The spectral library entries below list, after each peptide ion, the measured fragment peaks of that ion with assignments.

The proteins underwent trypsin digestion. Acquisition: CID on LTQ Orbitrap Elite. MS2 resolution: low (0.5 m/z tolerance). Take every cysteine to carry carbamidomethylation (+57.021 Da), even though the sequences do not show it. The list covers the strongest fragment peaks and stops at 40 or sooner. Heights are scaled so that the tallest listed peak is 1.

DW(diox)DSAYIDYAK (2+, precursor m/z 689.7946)
1046.5 0.299 [y9 isotope]
1045.6 1.000 [y9]
1045.0 0.076
1027.5 0.065 [y9-18]
998.7 0.017
931.6 0.090 [y8 isotope]
930.5 0.295 [y8]
883.3 0.051 [b7]
865.3 0.062 [b7-18]
847.5 0.023
844.6 0.040 [y7 isotope]
843.5 0.148 [y7]
773.4 0.089 [y6 isotope]
772.4 0.342 [y6]
771.7 0.028
770.3 0.053 [b6]
752.2 0.042 [b6-18]
734.2 0.016
632.4 0.029 [y10^2+]
623.4 0.020
610.4 0.045 [y5 isotope]
609.3 0.189 [y5]
607.2 0.061 [b5]
589.3 0.063 [b5-18]
571.3 0.026
518.1 0.028 [b4-18]
497.2 0.017 [y4 isotope]
496.3 0.248 [y4]
449.2 0.046 [b3]
431.1 0.039 [b3-18]
381.3 0.043 [y3]
334.1 0.245 [b2]
316.1 0.141 [b2-18]
299.1 0.094
298.2 0.025
290.0 0.099
272.1 0.139
256.1 0.031
255.1 0.030
253.1 0.021
P(correct): 90%

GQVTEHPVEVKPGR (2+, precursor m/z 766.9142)
1248.6 0.096 [y11]
1204.6 0.126 [b11]
1147.7 0.044 [y10]
1076.6 0.072 [b10]
1018.6 0.231 [y9]
977.5 0.119 [b9]
882.5 0.061 [y8 isotope]
881.5 1.000 [y8]
880.9 0.054
864.6 0.029
863.6 0.036 [y8-18]
784.5 0.046 [y7]
735.7 0.041
730.4 0.027
729.3 0.033 [y13-18^2+]
709.4 0.021
685.5 0.075 [y6]
674.4 0.058 [y12^2+]
668.5 0.030
665.3 0.034 [y12-18^2+]
658.4 0.023
657.6 0.022
652.3 0.286 [b6]
634.4 0.097 [b6-18]
624.9 0.098 [y11^2+]
624.2 0.085 [a6]
607.3 0.056
574.4 0.022 [y10^2+]
556.3 0.146 [y5]
553.3 0.025
509.7 0.043 [y9^2+]
500.8 0.044 [y9-18^2+]
480.2 0.022
457.2 0.150 [y4]
441.3 0.039 [y8^2+]
439.2 0.022
422.2 0.025
368.1 0.027 [b4-18]
329.1 0.109 [y3]
316.1 0.026
P(correct): 99%

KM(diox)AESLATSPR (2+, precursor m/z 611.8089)
1095.7 0.177 [y10 isotope]
1094.7 0.210 [y10]
931.6 0.229 [y9]
843.4 0.159
801.0 0.196
762.1 0.143
731.6 0.169 [y7]
728.5 0.237
727.3 0.158
721.0 0.224
703.3 0.169
695.2 0.165
687.7 0.174
675.9 0.167
657.3 0.207
644.4 0.154 [y6]
585.4 0.211
584.5 0.260
581.5 0.161
579.2 0.558 [b5]
577.0 0.215
576.2 0.269
575.4 0.333
571.8 0.224
569.8 0.178
559.1 0.158
551.9 0.188
532.4 0.135 [y5 isotope]
531.3 0.389 [y5]
529.7 0.186
499.3 0.275
460.4 0.237 [y4]
357.1 0.394
356.1 1.000
355.1 0.940
287.0 0.177
285.1 0.158
269.3 0.157
268.0 0.162
267.1 0.145
P(correct): 90%